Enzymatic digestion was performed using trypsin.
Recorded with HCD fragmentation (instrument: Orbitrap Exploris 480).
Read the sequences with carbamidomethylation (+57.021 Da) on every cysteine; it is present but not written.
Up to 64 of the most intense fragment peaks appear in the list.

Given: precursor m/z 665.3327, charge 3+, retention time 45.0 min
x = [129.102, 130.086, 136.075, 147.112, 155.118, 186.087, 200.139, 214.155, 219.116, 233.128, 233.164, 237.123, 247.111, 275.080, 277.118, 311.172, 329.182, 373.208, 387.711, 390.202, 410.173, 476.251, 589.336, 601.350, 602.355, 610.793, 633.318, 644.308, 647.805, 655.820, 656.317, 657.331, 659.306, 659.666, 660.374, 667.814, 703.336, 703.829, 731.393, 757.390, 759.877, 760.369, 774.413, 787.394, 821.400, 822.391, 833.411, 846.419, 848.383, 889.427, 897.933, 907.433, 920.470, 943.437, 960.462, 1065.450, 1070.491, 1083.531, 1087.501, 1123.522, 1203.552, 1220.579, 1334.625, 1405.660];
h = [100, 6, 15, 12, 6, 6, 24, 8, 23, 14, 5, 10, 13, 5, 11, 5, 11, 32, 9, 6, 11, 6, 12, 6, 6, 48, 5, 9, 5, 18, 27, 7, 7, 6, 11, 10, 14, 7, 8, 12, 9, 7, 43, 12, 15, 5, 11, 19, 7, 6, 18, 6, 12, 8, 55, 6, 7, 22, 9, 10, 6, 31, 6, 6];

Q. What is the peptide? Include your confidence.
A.
- AKEFIANPYNDETKPEK [confident]

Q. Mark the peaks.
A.
m/z 129.102: y1-H2O
m/z 130.086: y1-NH3
m/z 136.075: Y immonium
m/z 147.112: y1
m/z 186.087: internal AN
m/z 200.139: b2
m/z 277.118: internal EF
m/z 311.172: b3-H2O
m/z 329.182: b3
m/z 373.208: y3
m/z 387.711: b7²⁺
m/z 390.202: internal EFI
m/z 476.251: b4
m/z 589.336: b5
m/z 602.355: y5
m/z 610.793: y10²⁺
m/z 659.306: y11-NH3²⁺
m/z 659.666: p-NH3³⁺
m/z 660.374: b6
m/z 667.814: y11²⁺
m/z 703.336: y12²⁺
m/z 731.393: y6
m/z 757.390: b7-NH3
m/z 759.877: y13²⁺
m/z 774.413: b7
m/z 833.411: y14²⁺
m/z 846.419: y7
m/z 897.933: y15²⁺
m/z 943.437: y8-NH3
m/z 960.462: y8
m/z 1123.522: y9
m/z 1203.552: y10-NH3
m/z 1220.579: y10
m/z 1334.625: y11
m/z 1405.660: y12

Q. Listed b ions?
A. b2, b3, b4, b5, b6 and b7.